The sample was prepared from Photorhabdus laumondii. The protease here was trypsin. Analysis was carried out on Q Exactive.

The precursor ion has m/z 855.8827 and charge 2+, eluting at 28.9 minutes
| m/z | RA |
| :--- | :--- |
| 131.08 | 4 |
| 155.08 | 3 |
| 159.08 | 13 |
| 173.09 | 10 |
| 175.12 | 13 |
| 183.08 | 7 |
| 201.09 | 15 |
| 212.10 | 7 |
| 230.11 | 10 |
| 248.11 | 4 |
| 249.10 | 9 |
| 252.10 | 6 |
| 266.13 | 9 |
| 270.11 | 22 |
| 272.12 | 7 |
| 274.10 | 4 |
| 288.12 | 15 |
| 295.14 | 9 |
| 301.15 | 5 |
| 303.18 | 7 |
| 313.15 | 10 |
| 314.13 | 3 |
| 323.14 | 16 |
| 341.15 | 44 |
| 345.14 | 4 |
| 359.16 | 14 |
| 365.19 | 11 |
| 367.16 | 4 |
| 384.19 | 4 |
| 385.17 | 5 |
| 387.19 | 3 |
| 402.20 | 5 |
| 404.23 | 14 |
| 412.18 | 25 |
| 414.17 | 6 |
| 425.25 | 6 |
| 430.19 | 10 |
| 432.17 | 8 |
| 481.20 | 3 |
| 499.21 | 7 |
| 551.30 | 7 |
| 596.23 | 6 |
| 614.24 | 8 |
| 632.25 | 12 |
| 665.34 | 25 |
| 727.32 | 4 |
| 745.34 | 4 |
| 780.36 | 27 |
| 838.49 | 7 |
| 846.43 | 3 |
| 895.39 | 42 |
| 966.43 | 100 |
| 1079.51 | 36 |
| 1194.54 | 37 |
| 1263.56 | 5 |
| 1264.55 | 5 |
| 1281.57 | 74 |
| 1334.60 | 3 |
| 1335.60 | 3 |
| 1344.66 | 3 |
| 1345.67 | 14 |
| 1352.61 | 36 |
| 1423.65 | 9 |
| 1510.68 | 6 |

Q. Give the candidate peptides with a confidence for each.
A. EASAASDIADDNFTQR - high, 99%

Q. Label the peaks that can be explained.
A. y1 175.12 | y2 303.18 | y3 404.23 | y4 551.30 | y5 665.34 | y6 780.36 | y7 895.39 | y8 966.43 | y9 1079.51 | y10 1194.54 | y11 1281.57 | y12 1352.61 | y13 1423.65 | y14 1510.68 | b2 201.09 | b3 288.12 | b4 359.16 | b5 430.19 | b7 632.25 | b8 745.34 | y11-H2O 1263.56 | y11-NH3 1264.55 | y12-H2O 1334.60 | b2-H2O 183.08 | b3-H2O 270.11 | b4-H2O 341.15 | b5-H2O 412.18 | b6-H2O 499.21 | b7-H2O 614.24 | b8-H2O 727.32 | a2 173.09 | a5 402.20 | int. AS-CO 131.08 | int. AS 159.08 | int. TQ-H2O 212.10 | int. TQ 230.11 | int. ASD 274.10 | int. ASAA 301.15 | int. AASD 345.14 | int. ASDI 387.19 | y12-H2O 13C 1335.60